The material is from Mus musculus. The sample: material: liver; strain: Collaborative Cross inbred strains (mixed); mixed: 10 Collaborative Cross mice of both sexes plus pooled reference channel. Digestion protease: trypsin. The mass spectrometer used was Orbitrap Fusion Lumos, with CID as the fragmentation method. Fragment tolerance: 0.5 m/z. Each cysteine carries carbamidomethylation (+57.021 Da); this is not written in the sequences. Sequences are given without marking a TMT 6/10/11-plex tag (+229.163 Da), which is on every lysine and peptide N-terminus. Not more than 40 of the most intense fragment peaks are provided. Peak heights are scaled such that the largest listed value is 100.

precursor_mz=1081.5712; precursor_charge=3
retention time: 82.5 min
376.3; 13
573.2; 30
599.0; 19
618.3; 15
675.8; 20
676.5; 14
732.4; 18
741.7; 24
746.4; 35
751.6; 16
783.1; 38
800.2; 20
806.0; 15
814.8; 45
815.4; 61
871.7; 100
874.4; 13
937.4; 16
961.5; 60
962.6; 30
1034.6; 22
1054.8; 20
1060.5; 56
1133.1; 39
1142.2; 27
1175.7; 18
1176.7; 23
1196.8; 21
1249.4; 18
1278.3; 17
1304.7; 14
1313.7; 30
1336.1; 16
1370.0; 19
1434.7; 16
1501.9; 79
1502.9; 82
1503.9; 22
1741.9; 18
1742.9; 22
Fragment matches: y(1) 376.3, b(3) 573.2, b(10)++ 599.0, y(3) 618.3, b(13)-H2O++ 732.4, b(13)++ 741.7, y(5) 746.4, y(12)++ 751.6, b(6) 800.2, b(14)-H2O++ 806.0, b(14)++ 814.8, b(15)++ 871.7, y(6) 874.4, b(7) 937.4, y(7) 961.5, y(7) M+1 962.6, b(18)++ 1034.6, y(9) 1175.7, b(22)++ 1249.4, y(24)++ 1336.1, b(25)++ 1370.0, b(26)++ 1434.7, y(12) 1501.9, y(12) M+1 1502.9, b(15) 1741.9, b(15) M+1 1742.9
Candidate: VEDAGVHSGDATLM(ox)LPTQTISQGAIEK
P(correct): 0.99
Molecular formula: C133[13C]8H234N34[15N]2O48S | Theoretical neutral mass: 3241.6906 Da | Precursor error: +0.4 ppm | Explained intensity: 66% | Bond coverage: 14 of 26 | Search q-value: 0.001 | From protein: Carbamoyl-phosphate synthase [ammonia], mitochondrial (Cps1, Q8C196) | Protein's organism: Mus musculus | Measured neutral mass: 3241.692 Da | Order not shown by the fragments: V1-D3, A4-V6, S8-D10, A11-L13, P16-Q18, T19-I20, G23-A24